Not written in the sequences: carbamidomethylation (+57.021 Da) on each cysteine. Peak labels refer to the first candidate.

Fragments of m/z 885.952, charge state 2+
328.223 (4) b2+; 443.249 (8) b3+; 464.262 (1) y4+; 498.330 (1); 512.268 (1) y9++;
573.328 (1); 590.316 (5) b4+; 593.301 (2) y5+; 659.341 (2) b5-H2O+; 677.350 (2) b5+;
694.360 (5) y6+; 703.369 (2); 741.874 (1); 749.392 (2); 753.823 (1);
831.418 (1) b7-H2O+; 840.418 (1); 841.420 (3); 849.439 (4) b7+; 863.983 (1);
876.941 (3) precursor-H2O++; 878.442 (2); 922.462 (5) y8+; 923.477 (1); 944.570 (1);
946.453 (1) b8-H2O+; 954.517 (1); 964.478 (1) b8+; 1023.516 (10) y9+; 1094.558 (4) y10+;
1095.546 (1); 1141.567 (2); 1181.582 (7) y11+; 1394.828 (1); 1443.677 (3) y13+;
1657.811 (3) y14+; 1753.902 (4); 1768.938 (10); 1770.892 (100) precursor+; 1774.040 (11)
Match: LK[hydroxyisobutyryl]DFSATDLTEFAAR (good, 90%)
Mods: hydroxyisobutyrylation on K2; Molecular formula: C79H123N19O27; Calculated monoisotopic mass: 1769.8836 Da; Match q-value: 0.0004; Taxon: Mus musculus; Measured neutral mass: 1769.889 Da; Termini: one end was not made by the enzyme; Order taken from the database: F12-R15

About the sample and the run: The sample under study is from Mus musculus. Recorded for this sample: material: kidney. Protease for the digest: trypsin. Which instrument? timsTOF Pro. These are deconvoluted peaks, so an ion of higher charge, the precursor included, can appear at its 1+ m/z.